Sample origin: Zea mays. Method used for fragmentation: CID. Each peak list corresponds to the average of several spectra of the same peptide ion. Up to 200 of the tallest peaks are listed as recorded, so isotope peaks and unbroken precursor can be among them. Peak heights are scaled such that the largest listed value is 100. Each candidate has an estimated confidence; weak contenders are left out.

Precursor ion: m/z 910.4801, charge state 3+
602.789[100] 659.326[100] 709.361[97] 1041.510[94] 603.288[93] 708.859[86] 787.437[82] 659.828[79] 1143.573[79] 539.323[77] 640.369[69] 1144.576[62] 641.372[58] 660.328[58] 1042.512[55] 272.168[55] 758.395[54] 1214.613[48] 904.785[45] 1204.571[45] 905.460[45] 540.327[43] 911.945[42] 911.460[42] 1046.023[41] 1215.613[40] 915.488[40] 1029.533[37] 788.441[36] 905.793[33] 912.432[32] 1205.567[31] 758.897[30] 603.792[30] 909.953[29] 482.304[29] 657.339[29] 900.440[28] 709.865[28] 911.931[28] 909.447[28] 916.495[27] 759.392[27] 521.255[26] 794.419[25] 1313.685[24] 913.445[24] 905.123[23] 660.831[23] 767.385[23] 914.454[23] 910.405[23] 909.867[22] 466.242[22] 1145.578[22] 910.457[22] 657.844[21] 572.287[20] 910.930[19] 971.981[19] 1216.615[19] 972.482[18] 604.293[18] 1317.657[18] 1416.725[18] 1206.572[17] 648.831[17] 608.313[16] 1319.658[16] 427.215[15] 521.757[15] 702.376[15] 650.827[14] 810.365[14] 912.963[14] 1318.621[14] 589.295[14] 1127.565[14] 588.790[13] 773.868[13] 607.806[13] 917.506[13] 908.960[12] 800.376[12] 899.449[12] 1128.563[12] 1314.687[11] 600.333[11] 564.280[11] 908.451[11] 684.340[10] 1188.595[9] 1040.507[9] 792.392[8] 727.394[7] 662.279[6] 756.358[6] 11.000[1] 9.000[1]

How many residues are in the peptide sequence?
Length: 26 residues.

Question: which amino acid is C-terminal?
R, that is, arginine.

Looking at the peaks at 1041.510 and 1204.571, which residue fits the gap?
Observed 163.061, residue mass 163.063, matched to tyrosine (Y).

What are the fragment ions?
272.17 y2; 427.22 b4; 482.30 y4; 539.32 y5; 540.33 y5 isotope; 572.29 y10^2; 607.81 y11^2; 608.31 y11^2 isotope; 640.37 y6; 641.37 y6 isotope; 648.83 y12-NH3^2; 657.34 y12^2; 657.84 y12^2 isotope; 684.34 b7; 767.39 b8-H2O; 787.44 y7; 788.44 y7 isotope; 904.79 precursor-NH3^3; 905.12 precursor-NH3^3 isotope; 905.46 precursor-NH3^3 2nd isotope; 905.79 precursor-NH3^3 3rd isotope; 910.46 precursor^3; 915.49 y8; 916.50 y8 isotope; 917.51 y8 2nd isotope; 1029.53 y9; 1041.51 b11; 1042.51 b11 isotope; 1143.57 y10; 1144.58 y10 isotope; 1145.58 y10 2nd isotope; 1204.57 b12; 1205.57 b12 isotope; 1206.57 b12 2nd isotope; 1214.61 y11; 1215.61 y11 isotope; 1216.62 y11 2nd isotope; 1313.69 y12; 1314.69 y12 isotope; 1317.66 b13; 1416.73 b14

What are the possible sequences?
{"IPDTLGSTGAQYLVVANNQFTGPIPR": "99%"}

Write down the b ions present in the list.
b4, b7, b11, b12, b13 and b14.

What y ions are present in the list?
y2, y4, y5, y6, y7, y8, y9, y10, y11 and y12.